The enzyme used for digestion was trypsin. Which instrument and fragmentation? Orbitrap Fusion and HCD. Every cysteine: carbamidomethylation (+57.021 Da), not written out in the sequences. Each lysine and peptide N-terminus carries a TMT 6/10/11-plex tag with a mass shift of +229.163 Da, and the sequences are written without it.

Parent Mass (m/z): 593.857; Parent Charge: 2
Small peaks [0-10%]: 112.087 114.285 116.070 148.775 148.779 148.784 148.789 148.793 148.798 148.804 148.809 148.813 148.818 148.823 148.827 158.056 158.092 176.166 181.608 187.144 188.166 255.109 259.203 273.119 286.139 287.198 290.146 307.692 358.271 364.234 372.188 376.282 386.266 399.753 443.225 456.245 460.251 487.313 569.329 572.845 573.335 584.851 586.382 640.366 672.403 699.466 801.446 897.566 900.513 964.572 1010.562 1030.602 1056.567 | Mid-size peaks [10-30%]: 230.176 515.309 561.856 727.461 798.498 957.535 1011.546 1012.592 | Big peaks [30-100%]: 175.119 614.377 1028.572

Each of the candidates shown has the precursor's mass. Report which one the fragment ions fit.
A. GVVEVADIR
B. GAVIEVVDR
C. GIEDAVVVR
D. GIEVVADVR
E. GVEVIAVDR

E fits best.

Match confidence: very strong
Marked peaks: {"175.119": "y1", "614.377": "b4", "727.461": "b5", "798.498": "b6", "515.309": "b3", "1012.592": "b8", "273.119": "y2-17", "672.403": "y6", "386.266": "b2", "801.446": "y7", "897.566": "b7", "358.271": "a2", "584.851": "prec-18(2+)", "158.092": "y1-17", "900.513": "y8", "372.188": "y3-17", "460.251": "y4", "573.335": "y5", "290.146": "y2", "699.466": "a5", "487.313": "a3", "443.225": "y4-17", "286.139": "int. AVD", "112.087": "Imm-R-17"}